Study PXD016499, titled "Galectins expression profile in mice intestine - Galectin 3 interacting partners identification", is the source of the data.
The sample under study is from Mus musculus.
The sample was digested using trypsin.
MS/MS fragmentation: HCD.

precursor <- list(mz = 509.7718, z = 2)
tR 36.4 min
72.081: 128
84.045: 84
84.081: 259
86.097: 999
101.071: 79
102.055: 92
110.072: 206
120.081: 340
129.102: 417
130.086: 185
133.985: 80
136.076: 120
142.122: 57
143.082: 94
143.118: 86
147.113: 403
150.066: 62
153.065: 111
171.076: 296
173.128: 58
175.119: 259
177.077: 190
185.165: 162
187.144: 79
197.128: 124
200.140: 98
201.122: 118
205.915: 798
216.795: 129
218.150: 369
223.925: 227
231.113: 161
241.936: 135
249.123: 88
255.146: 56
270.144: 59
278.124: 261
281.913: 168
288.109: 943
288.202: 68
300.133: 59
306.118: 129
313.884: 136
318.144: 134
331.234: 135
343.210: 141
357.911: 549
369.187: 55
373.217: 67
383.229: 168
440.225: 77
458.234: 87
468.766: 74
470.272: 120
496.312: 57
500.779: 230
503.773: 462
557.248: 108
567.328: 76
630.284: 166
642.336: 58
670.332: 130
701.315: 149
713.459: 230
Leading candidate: QLQM(+15.99)DVIR
Certainty: probable, 90%
Mods: oxidation on M4; Formula: C42H75N13O14S; Calculated mass: 1017.5277 Da; Precursor mass error: +1.3 ppm; Bond coverage: 2 of 7; Protein's organism: Mus musculus; Measured neutral mass: 1017.529 Da; Stretches of unproven order: Q1-V6
What each peak is: [(72.081, "Imm-V"), (84.045, "Imm-Q-NH3"), (86.097, "Imm-L/I"), (101.071, "a1"), (175.119, "y1"), (288.202, "y2")]